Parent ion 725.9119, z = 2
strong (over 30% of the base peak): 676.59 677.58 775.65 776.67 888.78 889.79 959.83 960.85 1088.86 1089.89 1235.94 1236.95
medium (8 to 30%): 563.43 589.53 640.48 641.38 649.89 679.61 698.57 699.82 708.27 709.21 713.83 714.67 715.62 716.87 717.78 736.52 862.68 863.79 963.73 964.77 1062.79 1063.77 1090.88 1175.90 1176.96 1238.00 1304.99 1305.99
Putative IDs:
1) SKFEALVSSLIEK, near certain, 99%
Mods: none
Chemical formula: C66H111N15O21
Theoretical neutral mass: 1449.8079 Da
Precursor error: +0.9 ppm
Matched intensity: 72%
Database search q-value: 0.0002
From protein: Uncharacterized protein (SELMODRAFT_168287, D8R6D5)
Organism: Selaginella moellendorffii
Measured neutral mass: 1449.809 Da
Order taken from the database: S1-K2, S9-L10
Labelled peaks: 563.43 is b5, 589.53 is y5, 676.59 is y6, 677.58 is y6 13C, 775.65 is y7, 776.67 is y7 13C, 862.68 is b8, 888.78 is y8, 889.79 is y8 13C, 959.83 is y9, 960.85 is y9 13C, 1062.79 is b10, 1063.77 is b10 13C, 1088.86 is y10, 1089.89 is y10 13C, 1175.90 is b11, 1176.96 is b11 13C, 1235.94 is y11, 1236.95 is y11 13C, 1304.99 is b12

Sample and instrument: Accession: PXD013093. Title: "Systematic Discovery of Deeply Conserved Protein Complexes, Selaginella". Taxonomy: Selaginella moellendorffii. Experimental condition: run type: fraction series; material: green tissue; extract: native protein extract, size exclusion chromatography; fraction: SEC fraction 23. The peptides result from digestion with trypsin. MS instrument: Orbitrap Fusion Lumos. Fragments were measured at unit resolution, so match them within 0.5 m/z.